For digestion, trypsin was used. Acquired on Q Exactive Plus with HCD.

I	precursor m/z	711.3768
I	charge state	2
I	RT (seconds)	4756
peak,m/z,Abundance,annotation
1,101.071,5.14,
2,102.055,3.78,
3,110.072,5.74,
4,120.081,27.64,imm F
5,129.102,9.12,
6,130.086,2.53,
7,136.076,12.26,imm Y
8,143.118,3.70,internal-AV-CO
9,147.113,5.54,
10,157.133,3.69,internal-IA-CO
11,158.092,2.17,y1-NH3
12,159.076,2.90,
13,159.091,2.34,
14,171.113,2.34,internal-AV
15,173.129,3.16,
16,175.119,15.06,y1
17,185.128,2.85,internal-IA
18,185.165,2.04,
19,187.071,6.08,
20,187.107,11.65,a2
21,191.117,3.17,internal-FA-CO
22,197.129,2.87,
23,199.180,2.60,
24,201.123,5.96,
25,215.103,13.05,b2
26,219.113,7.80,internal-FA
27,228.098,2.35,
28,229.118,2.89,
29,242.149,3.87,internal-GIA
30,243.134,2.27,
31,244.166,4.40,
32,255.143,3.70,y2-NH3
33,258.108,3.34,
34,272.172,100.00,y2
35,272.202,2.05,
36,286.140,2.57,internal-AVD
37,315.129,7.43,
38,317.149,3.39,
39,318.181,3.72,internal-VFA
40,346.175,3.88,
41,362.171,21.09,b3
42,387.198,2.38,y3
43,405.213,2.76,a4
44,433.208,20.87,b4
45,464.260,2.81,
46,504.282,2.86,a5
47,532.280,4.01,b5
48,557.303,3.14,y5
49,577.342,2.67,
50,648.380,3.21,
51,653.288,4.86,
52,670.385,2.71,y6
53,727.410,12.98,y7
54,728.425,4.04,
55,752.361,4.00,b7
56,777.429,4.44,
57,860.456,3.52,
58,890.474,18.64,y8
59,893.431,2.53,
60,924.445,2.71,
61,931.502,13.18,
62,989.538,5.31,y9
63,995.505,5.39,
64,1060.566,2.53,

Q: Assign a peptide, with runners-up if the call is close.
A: DVFAVYGIAVDPR - very strong
Further peaks fit a co-eluting peptide: DAAGIAM(ox)EAIAFAR (2+), giving b2 187.071, b3 258.108, b4 315.129, y4 464.260, y5 577.342, y6 648.380, y7 777.429